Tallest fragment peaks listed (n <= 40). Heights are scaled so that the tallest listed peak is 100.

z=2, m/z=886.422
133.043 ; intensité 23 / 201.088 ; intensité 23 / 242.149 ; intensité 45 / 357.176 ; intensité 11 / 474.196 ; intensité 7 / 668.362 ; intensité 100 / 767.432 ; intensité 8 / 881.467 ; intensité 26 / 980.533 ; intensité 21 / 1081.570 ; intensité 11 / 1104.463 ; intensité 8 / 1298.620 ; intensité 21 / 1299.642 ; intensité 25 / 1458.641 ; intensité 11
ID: EALC[Carbamidomethyl]GC[Carbamidomethyl]TVNVPTLDGR[Label:13C(6)15N(4)]
Confidence: 99%
Mods: carbamidomethylation on C4, carbamidomethylation on C6 and a heavy SILAC label on R16 | Elemental formula: C65[13C]6H120N18[15N]4O26S2 | Calculated mass: 1770.8268 Da | Intensity explained: 93% | Bonds covered: 10 of 15 | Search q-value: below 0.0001 | Order not shown by the fragments: E1-A2, G5-C6, P11-L13, G15-R16
Fragment assignments: 133.043 = imm. C(cam); 201.088 = b2; 242.149 = y2; 357.176 = y3; 474.196 = b4; 668.362 = y6; 767.432 = y7; 881.467 = y8; 980.533 = y9; 1081.570 = y10; 1104.463 = b10; 1298.620 = y12; 1458.641 = y13

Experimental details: SILAC-labeled Huh7.5 cells, biotin labeling, streptavidin pull-down of mixed light/heavy lysates, SDS-PAGE and in-gel trypsin digestion; nanoAcquity C18 60 min gradient, Q Exactive DDA top15 HCD. The sample: organism: Homo sapiens; hepatitis C virus; strain: Huh7.5; material: cell lysate streptavidin pull-down; extract: biotinylated proteins, streptavidin enrichment, in-gel trypsin digest. Digest: trypsin. Acquired on Q Exactive with HCD.